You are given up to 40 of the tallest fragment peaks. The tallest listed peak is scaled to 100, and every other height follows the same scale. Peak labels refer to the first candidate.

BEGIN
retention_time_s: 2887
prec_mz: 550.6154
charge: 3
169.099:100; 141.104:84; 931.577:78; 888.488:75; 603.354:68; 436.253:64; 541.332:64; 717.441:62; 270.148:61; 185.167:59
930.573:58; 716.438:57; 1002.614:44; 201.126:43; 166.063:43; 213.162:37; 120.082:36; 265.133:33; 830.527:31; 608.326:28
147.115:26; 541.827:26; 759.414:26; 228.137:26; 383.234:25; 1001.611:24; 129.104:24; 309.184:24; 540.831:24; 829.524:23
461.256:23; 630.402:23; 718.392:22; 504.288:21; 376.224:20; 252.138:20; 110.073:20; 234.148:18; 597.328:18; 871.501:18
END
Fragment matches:
- 147.12: y1+ +K
- 166.06: b1+ +(fo)-H
- 265.13: b2+ +V
- 461.26: b4+ +PV
- 608.33: b5+ +F
- 129.10: y1-H2O+
- 110.07: imm. H
- 120.08: imm. F
Likeliest peptide: (fo)-HVPVFVQEDMVGHK
Probability: 40%
Competing matches: none close

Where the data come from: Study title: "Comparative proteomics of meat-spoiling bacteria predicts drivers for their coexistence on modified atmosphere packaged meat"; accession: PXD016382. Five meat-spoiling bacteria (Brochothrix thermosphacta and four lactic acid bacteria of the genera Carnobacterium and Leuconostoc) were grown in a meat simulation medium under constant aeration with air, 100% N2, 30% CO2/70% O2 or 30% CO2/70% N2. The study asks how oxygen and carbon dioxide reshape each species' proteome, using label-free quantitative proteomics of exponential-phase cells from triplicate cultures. Recorded for this sample: material: bacterial cells; medium: meat simulation medium; time: exponential growth phase. Proteolytic enzyme: trypsin. Recorded with HCD fragmentation (instrument: Q Exactive HF-X).